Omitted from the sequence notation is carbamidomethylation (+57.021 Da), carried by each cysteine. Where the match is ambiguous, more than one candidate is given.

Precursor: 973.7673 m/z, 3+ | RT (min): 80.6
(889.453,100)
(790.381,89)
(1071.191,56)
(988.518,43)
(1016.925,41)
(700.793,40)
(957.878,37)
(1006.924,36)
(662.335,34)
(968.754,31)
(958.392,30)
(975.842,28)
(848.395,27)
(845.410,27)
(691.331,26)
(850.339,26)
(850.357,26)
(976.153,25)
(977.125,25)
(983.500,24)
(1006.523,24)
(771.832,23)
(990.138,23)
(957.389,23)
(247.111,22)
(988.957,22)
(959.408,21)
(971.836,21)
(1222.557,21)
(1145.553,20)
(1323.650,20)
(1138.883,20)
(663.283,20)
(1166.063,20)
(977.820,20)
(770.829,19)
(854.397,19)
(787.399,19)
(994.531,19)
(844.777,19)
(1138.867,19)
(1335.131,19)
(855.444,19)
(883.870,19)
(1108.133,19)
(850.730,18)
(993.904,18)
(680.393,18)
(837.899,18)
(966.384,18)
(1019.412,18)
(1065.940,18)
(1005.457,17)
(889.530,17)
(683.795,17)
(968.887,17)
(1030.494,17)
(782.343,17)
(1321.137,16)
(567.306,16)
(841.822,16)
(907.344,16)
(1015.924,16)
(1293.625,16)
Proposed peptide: MGFCTDREDINSLCMTVVQNLMER (0.60)
Peak assignments: 662.34 y5; 790.38 y6; 841.82 b14-NH3++; 850.34 b14++; 889.45 y7; 907.34 b15-NH3++; 957.39 b16-H2O++; 957.88 b16-NH3++; 966.38 b16++; 988.52 y8; 1006.92 b17-H2O++; 1015.92 b17++

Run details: This sample is of Homo sapiens origin. Proteomic and phosphoproteomic profiling of esophagogastric junction adenocarcinoma tumors and paired normal adjacent tissues from patients. The design supports tumor versus normal adjacent tissue comparisons and comparison of proteomic subtypes among tumors. Experimental condition: material: esophagogastric junction tissue. Protein digestion was performed with trypsin. MS instrument: autoflex.